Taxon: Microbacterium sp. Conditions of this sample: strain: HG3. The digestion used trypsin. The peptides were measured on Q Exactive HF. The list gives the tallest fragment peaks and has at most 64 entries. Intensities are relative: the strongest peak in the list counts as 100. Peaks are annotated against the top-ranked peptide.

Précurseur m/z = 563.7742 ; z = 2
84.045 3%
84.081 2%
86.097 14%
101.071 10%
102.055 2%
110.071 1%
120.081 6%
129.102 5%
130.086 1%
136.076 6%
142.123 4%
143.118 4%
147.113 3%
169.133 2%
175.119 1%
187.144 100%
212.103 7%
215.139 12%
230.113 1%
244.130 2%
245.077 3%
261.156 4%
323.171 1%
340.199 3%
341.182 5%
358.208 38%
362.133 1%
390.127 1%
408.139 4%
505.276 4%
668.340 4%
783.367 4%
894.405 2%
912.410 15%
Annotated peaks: 187.144 = a2, 358.208 = y3, 912.410 = y7, 86.097 = immonium L/I, 215.139 = b2, 212.103 = int PN, 136.076 = immonium Y, 120.081 = immonium F, 129.102 = y1-H2O, 341.182 = y3-NH3, 668.340 = y5, 783.367 = y6, 505.276 = y4, 408.139 = int EDY, 261.156 = y2, 147.113 = y1, 340.199 = y3-H2O, 245.077 = int ED, 84.045 = immonium E-H2O, 894.405 = y7-H2O, 84.081 = immonium K-NH3, 102.055 = immonium E, 244.130 = y2-NH3, 130.086 = y1-NH3, 390.127 = int EDY-H2O
Likeliest peptide: TIEDYFPNK
Probability: 0.99
Mods: none
Molecular formula: C52H75N11O17
Calculated monoisotopic mass: 1125.5342 Da
Precursor error: -0.3 ppm
Bond coverage: 7 of 8